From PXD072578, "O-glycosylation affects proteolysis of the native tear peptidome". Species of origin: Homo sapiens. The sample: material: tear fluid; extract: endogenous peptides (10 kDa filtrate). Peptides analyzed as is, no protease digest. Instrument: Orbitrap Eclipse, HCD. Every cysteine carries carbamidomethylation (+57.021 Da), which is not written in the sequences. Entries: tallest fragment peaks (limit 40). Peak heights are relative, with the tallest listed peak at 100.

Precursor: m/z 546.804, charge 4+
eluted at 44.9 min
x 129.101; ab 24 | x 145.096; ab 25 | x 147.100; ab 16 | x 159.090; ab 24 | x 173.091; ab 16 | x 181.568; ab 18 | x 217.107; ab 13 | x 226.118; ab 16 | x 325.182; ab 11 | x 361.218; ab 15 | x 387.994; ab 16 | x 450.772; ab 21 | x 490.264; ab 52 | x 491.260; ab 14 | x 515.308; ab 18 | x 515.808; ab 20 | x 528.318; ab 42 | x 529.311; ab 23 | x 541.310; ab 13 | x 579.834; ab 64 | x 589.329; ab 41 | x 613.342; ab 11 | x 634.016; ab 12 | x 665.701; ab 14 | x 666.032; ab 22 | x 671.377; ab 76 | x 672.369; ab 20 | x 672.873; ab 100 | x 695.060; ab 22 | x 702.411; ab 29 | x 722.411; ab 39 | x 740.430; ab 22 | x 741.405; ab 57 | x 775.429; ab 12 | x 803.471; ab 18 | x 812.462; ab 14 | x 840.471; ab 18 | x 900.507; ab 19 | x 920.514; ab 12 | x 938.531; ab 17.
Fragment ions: y10^2 672.87 | y16^3 671.38 | y9^2 579.83 | b7 741.41 | y11^2 722.41 | a2 145.10 | imm(W) 159.09 | y17^3 695.06 | y8^2 M+1 515.81 | y8^2 515.31 | b8 840.47 | b2 173.09 | b6 613.34
Shortlist:
- TAIRNGQVWEESLKRLRQ	very likely, 90%
Modifications: none | Elemental formula: C94H158N32O28 | Intensity explained: 47% | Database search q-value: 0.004 | Protein match: Lactoperoxidase (LPO, P22079) | Residues: 83-100 | Protein's organism: Homo sapiens | Precursor neutral mass: 2183.187 Da | Order not shown by the fragments: I3-G6, E11-Q18
Likely co-fragmented peptide: KVPQVSTPTLVEVSR (3+), giving y3 361.22 | y4 490.26 | y5 589.33 | y6 702.41 | b7 740.43 | b9 938.53